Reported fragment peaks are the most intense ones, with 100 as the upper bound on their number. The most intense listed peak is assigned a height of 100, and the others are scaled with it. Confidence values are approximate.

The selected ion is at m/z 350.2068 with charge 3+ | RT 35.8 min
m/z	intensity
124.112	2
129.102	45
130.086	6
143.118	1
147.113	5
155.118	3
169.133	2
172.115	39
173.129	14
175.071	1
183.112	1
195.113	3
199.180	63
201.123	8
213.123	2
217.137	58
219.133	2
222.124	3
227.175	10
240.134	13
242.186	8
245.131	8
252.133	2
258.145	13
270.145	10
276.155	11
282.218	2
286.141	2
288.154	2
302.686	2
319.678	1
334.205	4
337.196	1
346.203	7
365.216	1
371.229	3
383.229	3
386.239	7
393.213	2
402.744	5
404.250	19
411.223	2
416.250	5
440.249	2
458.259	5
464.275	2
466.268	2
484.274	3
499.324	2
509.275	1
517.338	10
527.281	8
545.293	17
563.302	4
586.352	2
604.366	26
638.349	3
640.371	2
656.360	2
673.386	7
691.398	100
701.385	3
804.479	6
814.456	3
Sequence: MLISSIKEK, probability 0.99
Mods: none
Molecular formula: C46H85N11O14S
Calculated mass: 1047.5998 Da
Precursor mass error: -1.2 ppm
Intensity explained: 77%
Bonds covered: 7 of 8
Protein: Inositol monophosphatase 1 (IMPA1, P29218)
Location: 53-61
Species: Homo sapiens
Residues whose order the peaks leave open: M1-L2
Peak identities:
y6: 691.398
internal LI-28: 199.180
a2: 217.137
y1-18: 129.102
y5: 604.366
y3: 404.250
internal IS-28: 173.129
y2-18: 258.145
y2: 276.155
y4: 517.338
internal ISS-18: 270.145
internal LI: 227.175
internal IK: 242.186
internal IS: 201.123
b2: 245.131
y3-18: 386.239
y6^2: 346.203
y6-18: 673.386
y1-17: 130.086
y7: 804.479
internal SIKE: 458.259
y7^2: 402.744
internal SSIK: 416.250
y1: 147.113
internal IKE: 371.229
internal ISS: 288.154
y5^2: 302.686
y4-18: 499.324
y5-18: 586.352
internal SS: 175.071
internal IS-18: 183.112
y6-18^2: 337.196

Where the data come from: The sample analysed here came from Homo sapiens. Enzymatic digestion was performed using trypsin. Dissociation method: HCD.